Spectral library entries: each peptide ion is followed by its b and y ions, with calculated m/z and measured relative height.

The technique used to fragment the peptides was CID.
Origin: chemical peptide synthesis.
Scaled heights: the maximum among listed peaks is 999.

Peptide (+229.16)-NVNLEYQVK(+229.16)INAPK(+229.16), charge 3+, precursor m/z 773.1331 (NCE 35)
344.213 270 b1
376.276 180 y1
386.250 30 y5++
443.282 170 b2
473.328 999 y2
544.366 270 y3
557.324 230 b3
564.879 400 y6++
614.413 190 y7++
658.409 619 y4
670.409 190 b4
678.442 160 y8++
759.974 460 y9++
773.953 20 b9++
799.451 370 b5
824.495 230 y10++
830.495 619 b10++
881.037 170 y11++
887.517 509 b11++
923.035 829 b12++
938.059 500 y12++
962.514 120 b6
971.562 80 b13++
987.593 220 y13++
1090.573 230 b7
1128.750 180 y6
1189.641 160 b8
1227.819 60 y7
1355.877 30 y8
1518.941 10 y9
1659.983 10 b10
1845.063 50 b12

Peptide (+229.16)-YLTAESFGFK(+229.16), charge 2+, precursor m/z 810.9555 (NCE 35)
376.276 480 y1
393.234 879 b1
506.318 799 b2
507.777 130 y7++
523.344 270 y2
580.366 899 y3
607.365 709 b3
678.402 639 b4
727.434 559 y4
814.466 270 y5
894.477 470 b6
943.509 579 y6
1014.546 789 y7
1041.545 300 b7
1098.567 280 b8
1115.593 999 y8
1228.677 729 y9
1245.635 230 b9

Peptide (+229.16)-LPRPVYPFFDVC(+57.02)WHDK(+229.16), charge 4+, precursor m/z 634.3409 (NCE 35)
298.708 30 b3++
314.684 170 y3++
343.254 50 b1
376.276 280 y1
396.768 10 b5++
407.724 60 y4++
478.300 60 b6++
487.739 70 y5++
491.303 340 y2
527.257 30 y10+++
537.274 360 y6++
594.787 20 y7++
596.408 30 b3
600.361 110 b8++
614.634 170 y12+++
628.362 110 y3
668.321 30 y8++
673.895 80 b9++
699.019 60 y14+++
720.363 140 b15+++
731.408 999 b10++
741.856 20 y9++
780.942 260 b11++
790.382 40 y10++
792.529 20 b5
814.441 80 y4
860.958 370 b12++
871.914 10 y11++
921.448 60 y12++
953.997 20 b13++
955.593 40 b6
969.974 10 y13++
974.472 20 y5

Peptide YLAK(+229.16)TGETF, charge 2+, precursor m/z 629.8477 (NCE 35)
267.134 180 y2
277.155 230 b2
348.192 40 b3
353.228 20 b4++
396.177 40 y3
403.752 40 b5++
432.263 70 b6++
453.198 40 y4
456.255 40 y6++
491.774 430 y7++
496.784 250 b7++
547.308 979 b8++
548.316 999 y8++
554.246 170 y5
705.450 310 b4
806.497 160 b5
863.519 70 b6
911.504 140 y6
982.541 290 y7
992.561 350 b7
1093.609 30 b8

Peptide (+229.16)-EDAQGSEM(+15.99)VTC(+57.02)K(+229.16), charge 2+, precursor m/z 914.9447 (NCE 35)
474.240 40 b2
637.354 10 y3
673.335 20 b4
883.458 999 y5
946.432 10 b7
1156.554 10 y8
1355.650 30 y10